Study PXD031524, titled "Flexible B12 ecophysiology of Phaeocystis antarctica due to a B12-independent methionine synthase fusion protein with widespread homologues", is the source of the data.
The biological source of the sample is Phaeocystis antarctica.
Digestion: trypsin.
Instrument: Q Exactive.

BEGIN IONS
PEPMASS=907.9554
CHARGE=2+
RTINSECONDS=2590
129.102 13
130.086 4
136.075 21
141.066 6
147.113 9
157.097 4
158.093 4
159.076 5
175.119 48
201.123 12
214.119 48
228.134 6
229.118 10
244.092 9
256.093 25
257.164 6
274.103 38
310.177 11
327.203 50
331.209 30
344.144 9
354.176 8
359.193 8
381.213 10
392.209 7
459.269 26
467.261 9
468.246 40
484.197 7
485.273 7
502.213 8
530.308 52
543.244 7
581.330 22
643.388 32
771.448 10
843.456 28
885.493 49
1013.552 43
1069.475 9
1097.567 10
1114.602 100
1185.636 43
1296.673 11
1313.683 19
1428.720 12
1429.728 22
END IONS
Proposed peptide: ASDLDQATQNQLAQGVR (0.99)
Mods: none | Monoisotopic mass: 1813.8919 Da | Mass error: +2.4 ppm | Intensity explained: 66% | Bond coverage: 14 of 16 | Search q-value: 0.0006 | Protein match: ATP synthase subunit alpha (atpA, G9FIC2) | Organism: Phaeocystis antarctica | Order not fixed by the main ion series: A1-S2, G15-V16
Fragment matches: y1 175.12 | y3 331.21 | y4 459.27 | y5 530.31 | y6 643.39 | y7 771.45 | y8 885.49 | y9 1013.55 | y10 1114.60 | y11 1185.64 | y12 1313.68 | y13 1428.72 | b2 159.08 | b3 274.10 | b5 502.21 | y1-17 158.09 | y2-17 257.16 | y10-17 1097.57 | y12-17 1296.67 | b2-18 141.07 | b3-18 256.09 | int GV-28 129.10 | int GV 157.10 | int DL-28 201.12 | int DL 229.12 | int DQ 244.09 | int DLD 344.14